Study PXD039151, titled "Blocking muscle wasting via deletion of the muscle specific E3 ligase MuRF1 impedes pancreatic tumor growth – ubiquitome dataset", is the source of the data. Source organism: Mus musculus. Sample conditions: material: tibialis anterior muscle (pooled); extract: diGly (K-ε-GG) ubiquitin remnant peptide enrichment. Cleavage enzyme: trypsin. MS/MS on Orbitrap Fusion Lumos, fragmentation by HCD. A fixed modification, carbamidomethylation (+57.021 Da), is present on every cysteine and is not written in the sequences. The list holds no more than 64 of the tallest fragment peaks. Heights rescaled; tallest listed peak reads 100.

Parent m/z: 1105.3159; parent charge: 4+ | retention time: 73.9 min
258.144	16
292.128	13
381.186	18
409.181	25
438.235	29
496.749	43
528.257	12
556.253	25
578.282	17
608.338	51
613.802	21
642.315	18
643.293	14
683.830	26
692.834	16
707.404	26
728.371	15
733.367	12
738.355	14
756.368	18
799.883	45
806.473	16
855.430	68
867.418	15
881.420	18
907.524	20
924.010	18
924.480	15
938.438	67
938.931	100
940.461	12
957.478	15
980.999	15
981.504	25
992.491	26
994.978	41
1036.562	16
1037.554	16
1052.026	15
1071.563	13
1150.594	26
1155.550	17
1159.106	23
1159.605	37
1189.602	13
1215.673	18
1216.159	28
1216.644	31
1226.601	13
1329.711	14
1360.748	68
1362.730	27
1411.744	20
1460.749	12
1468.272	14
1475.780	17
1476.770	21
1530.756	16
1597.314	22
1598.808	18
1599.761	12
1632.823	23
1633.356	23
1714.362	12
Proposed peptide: AEAHFSLVHYAGTVDYNIIGWLDKNKDPLNETVVGLYQK, 0.99
Modifications: none
Chemical formula: C203H305N51O60
Error: -0.9 ppm
Protein match: Myosin-4 (Myh4, Q5SX39)
Taxon: Mus musculus
Order not shown by the fragments: A1-H4, G20-W21, L22-K26, P28-L29, G35-L36, Y37-K39
Explained peaks: 438.235 = y3; 608.338 = y5; 707.404 = y6; 806.473 = y7; 907.524 = y8; 1036.562 = y9; 1150.594 = y10; 1360.748 = y12; 1475.780 = y13; 1037.554 = y18++; 1159.106 = y20++; 1215.673 = y21++; 1468.272 = y25++; 409.181 = b4; 556.253 = b5; 643.293 = b6; 756.368 = b7; 855.430 = b8; 992.491 = b9; 496.749 = b9++; 1155.550 = b10; 578.282 = b10++; 1226.601 = b11; 613.802 = b11++; 642.315 = b12++; 692.834 = b13++; 799.883 = b15++; 881.420 = b16++; 938.438 = b17++; 994.978 = b18++; 258.144 = y2-NH3; 738.355 = b7-H2O; 683.830 = b13-H2O++; 733.367 = b14-H2O++; 381.186 = a4; 528.257 = a5; 728.371 = a7; 292.128 = internal YQ; 938.931 = b17++ isotope; 1159.605 = y20++ isotope